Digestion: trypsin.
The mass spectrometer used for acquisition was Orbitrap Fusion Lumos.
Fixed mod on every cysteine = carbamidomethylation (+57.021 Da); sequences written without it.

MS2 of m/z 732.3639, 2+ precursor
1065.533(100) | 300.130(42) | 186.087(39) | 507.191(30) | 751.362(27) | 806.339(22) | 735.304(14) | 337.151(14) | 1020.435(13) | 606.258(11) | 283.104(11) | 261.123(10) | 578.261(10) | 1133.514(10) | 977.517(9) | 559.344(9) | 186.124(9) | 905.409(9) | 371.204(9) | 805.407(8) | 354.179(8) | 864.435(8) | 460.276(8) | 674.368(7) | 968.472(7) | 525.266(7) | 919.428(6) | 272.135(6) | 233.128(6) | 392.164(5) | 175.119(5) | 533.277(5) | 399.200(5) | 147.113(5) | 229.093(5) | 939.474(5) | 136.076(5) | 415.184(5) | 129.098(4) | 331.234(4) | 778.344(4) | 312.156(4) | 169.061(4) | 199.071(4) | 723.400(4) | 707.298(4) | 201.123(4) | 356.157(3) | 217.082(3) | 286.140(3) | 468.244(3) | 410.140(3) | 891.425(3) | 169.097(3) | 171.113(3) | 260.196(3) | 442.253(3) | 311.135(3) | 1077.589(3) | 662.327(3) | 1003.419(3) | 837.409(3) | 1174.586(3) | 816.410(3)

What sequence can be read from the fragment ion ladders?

Converting the precursor at m/z 732.3639 (2+) to neutral mass gives 1462.713 Da.

The y ladder begins at 19.018 (water plus a proton) and is read from the C-terminus:
y1 147.113: +128.095 = K
y2 260.196: +113.083 = L/I
y3 331.234: +71.038 = A
y4 460.276: +129.042 = E
y5 559.344: +99.068 = V
y6 674.368: +115.024 = D
y7 805.407: +131.039 = M
y8 968.472: +163.065 = Y
y9 1065.533: +97.061 = P
The gap from the last y ion to the whole peptide (MH+) is 398.19, which corresponds to a gap, left open

b ladder from the N-terminus, baseline proton = 1.007:
b2 186.087: +185.080 = a gap that may be A + N, or G + Q (this step gives no order)
b3 300.130: +114.043 = N
b4 399.200: +99.070 = V

Partial sequence: (185.080 Da)NVPYMDVEALK. L = Leu or Ile.

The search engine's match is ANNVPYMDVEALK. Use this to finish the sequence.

AN weighs 185.080, for the gap of 185.080.
Whole peptide: calculated 1462.713 Da, measured 1462.713.

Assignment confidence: 99%
What each peak is: 136.076 is imm Y, 147.113 is y1, 169.061 is b2-NH3, 186.087 is b2, 229.093 is int. NN, 233.128 is int. PY-CO, 260.196 is y2, 261.123 is int. PY, 272.135 is a3, 283.104 is b3-NH3, 300.130 is b3, 331.234 is y3, 371.204 is a4, 392.164 is int. PYM, 399.200 is b4, 410.140 is int. YMD, 415.184 is int. DVEA, 460.276 is y4, 507.191 is int. PYMD, 559.344 is y5, 606.258 is int. PYMDV, 674.368 is y6, 735.304 is int. PYMDVE, 805.407 is y7, 968.472 is y8, 1065.533 is y9